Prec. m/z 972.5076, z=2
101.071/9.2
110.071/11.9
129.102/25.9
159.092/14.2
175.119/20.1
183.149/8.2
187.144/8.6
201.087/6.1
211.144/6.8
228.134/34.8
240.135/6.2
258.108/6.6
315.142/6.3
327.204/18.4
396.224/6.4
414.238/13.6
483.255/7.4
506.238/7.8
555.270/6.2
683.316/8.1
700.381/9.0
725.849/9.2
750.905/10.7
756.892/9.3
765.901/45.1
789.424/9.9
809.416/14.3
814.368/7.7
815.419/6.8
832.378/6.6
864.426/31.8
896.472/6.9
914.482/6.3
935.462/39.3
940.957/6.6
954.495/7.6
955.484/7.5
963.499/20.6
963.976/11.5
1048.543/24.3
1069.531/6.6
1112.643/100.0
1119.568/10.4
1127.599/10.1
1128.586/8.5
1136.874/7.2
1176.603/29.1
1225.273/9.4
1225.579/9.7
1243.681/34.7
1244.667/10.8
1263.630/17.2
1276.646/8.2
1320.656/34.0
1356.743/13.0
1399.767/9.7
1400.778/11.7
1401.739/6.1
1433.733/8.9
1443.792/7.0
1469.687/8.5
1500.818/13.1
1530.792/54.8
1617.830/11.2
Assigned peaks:
175.119	y1
506.238	y4
864.426	y8
935.462	y9
1048.543	y10
1176.603	y12
1263.630	y13
1320.656	y14
1433.733	y15
1530.792	y16
765.901	y16++
1617.830	y17
809.416	y17++
228.134	b2
327.204	b3
414.238	b4
756.892	y16-H2O++
396.224	b4-H2O
963.499	parent-H2O++
183.149	internal PL-CO
211.144	internal PL
483.255	internal PLGSGA
Possible peptides:
#1 LNVSPLGSGAIAGSTICLDR [high, 90%]
Elemental formula: C82H142N24O28S
Monoisotopic mass: 1943.0146 Da
Precursor mass error: -7.2 ppm
Bonds covered: 12 of 19
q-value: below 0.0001
From protein: Argininosuccinate lyase (argH, B2UQD9)
Precursor neutral mass: 1943.001 Da
Order not shown by the fragments: L1-N2, G9-A10, G13-I16, C17-D19

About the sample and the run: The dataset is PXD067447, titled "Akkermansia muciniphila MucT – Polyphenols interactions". Taxonomy: Akkermansia muciniphila ATCC BAA-835. Sample conditions: strain: MucT (ATCC BAA-835); material: cells; medium: basal medium; treatment: vehicle control; time: 12 h. Protease: trypsin. Fragmentation was carried out by HCD, with Orbitrap Exploris 480 as the instrument.